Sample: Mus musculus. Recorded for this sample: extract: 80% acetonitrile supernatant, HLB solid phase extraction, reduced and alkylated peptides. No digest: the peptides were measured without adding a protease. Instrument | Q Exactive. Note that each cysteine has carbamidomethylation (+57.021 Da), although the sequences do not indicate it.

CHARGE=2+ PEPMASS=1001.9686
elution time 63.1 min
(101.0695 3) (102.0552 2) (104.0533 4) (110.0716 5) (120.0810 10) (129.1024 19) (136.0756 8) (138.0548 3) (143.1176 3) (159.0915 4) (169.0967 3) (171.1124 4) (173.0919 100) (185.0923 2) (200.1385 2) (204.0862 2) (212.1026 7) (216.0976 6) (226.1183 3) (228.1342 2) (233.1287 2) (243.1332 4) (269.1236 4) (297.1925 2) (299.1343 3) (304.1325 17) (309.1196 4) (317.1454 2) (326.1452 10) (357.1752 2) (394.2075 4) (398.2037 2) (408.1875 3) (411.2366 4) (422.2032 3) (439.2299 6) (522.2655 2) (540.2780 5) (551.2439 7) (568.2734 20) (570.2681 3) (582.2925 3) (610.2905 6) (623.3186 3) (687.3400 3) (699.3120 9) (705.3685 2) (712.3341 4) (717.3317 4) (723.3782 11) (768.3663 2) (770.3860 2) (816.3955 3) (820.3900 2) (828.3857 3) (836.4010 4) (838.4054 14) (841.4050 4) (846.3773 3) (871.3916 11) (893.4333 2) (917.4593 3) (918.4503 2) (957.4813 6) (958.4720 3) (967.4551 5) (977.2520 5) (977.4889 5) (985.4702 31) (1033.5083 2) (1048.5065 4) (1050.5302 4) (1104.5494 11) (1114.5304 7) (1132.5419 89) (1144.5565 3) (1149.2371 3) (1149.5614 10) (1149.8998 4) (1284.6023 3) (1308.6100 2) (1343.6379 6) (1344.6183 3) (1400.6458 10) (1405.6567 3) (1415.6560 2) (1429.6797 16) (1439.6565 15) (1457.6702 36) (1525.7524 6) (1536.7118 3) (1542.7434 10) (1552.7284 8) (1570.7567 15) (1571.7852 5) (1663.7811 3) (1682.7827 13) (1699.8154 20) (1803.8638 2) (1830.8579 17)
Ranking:
1. SQTVGHLDFFPNGGIEMPG	almost certain
Mods: none | Chemical formula: C89H131N23O28S | Precursor error: -1.4 ppm | Intensity explained: 72% | Bonds covered: 14 of 18 | Protein match: Pancreatic triacylglycerol lipase (Pnlip, Q6P8U6) | Residues the ladder does not order: V4-H6, P11-N12, P18-G19
Peak labels: 101.07 -> Q immonium, 102.06 -> E immonium, 104.05 -> M immonium, 110.07 -> H immonium, 120.08 -> F immonium, 143.12 -> int. GI-CO, 171.11 -> int. GI, 173.09 -> y2, 212.10 -> int. PN, 216.10 -> b2, 228.13 -> int. GGI, 243.13 -> int. IE, 269.12 -> int. PNG, 299.13 -> b3-H2O, 304.13 -> y3, 317.15 -> b3, 326.15 -> int. PNGG, 357.18 -> int. GGIE, 398.20 -> b4-H2O, 439.23 -> int. PNGGI, 568.27 -> int. PNGGIE, 610.29 -> b6, 705.37 -> b7-H2O, 723.38 -> b7, 820.39 -> b8-H2O, 838.41 -> b8, 841.41 -> b16-H2O++, 871.39 -> y9, 957.48 -> a9, 958.47 -> y18++, 967.46 -> b9-H2O, 985.47 -> b9, 1104.55 -> a10, 1114.53 -> b10-H2O, 1132.54 -> b10, 1343.64 -> b12, 1400.65 -> b13, 1429.68 -> a14, 1439.66 -> b14-H2O, 1457.67 -> b14, 1552.73 -> b15-H2O, 1570.76 -> b15, 1682.78 -> b16-NH3, 1699.82 -> b16, 1830.86 -> b17